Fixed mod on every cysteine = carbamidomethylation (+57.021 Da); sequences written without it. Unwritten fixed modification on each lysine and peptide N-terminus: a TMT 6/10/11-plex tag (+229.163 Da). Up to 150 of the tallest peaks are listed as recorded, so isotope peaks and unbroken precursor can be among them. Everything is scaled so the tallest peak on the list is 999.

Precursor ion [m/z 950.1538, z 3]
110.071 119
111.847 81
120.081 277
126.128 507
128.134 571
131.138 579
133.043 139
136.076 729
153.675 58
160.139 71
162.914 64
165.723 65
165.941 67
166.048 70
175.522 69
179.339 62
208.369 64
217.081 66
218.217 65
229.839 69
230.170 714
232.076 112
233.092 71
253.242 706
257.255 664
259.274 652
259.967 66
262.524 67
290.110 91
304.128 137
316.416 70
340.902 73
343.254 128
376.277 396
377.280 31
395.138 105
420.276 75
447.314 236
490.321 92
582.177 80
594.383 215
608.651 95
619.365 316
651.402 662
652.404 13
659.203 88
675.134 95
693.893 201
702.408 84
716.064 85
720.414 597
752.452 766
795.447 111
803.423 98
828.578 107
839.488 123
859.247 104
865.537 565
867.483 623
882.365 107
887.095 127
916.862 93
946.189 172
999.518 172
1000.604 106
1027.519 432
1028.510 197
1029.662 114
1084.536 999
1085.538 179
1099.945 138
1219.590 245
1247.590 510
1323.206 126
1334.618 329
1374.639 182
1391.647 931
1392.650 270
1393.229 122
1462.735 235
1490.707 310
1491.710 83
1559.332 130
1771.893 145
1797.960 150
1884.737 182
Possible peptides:
- IFETFCGYSGVYCAVLTGFAK	0.99
Modified residues: only the fixed ones | Elemental formula: C127[13C]8H200N26[15N]2O35S2 | Intensity explained: 63% | Bonds covered: 16 of 20 | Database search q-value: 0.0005 | From protein: Transglutaminase-like domain-containing protein (MGAL_10B086807, A0A8B6H439) | Taxon: Mytilus galloprovincialis
Peak annotations: {"120.08": "Imm-F", "126.13": "tag reporter", "128.13": "tag reporter", "131.14": "tag reporter", "133.04": "Imm-C(cam)", "136.08": "Imm-Y", "230.17": "cleaved tag", "232.08": "int CA", "343.25": "b1", "376.28": "y1", "377.28": "y1 M+1", "395.14": "int YCA", "447.31": "y2", "490.32": "b2", "594.38": "y3", "619.37": "b3", "651.40": "y4", "652.40": "y4 M+1", "702.41": "b4-H2O", "720.41": "b4", "752.45": "y5", "839.49": "a5", "865.54": "y6", "867.48": "b5", "999.52": "a6", "1027.52": "b6", "1084.54": "b7", "1085.54": "b7 M+1", "1247.59": "b8", "1391.65": "b10", "1392.65": "b10 M+1", "1462.74": "a11", "1490.71": "b11", "1491.71": "b11 M+1"}

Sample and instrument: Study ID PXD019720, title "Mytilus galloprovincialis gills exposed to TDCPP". The analysed material came from Mytilus galloprovincialis. Experimental condition: run type: fraction series; material: gills; mixed conditions: control, solvent control (acetone) and TDCPP 10 µg/L at 7 and 28 days; extract: high pH reversed-phase peptide fraction; fraction: fraction 8. The proteins had been digested by trypsin. The measurements were made on LTQ Orbitrap Elite.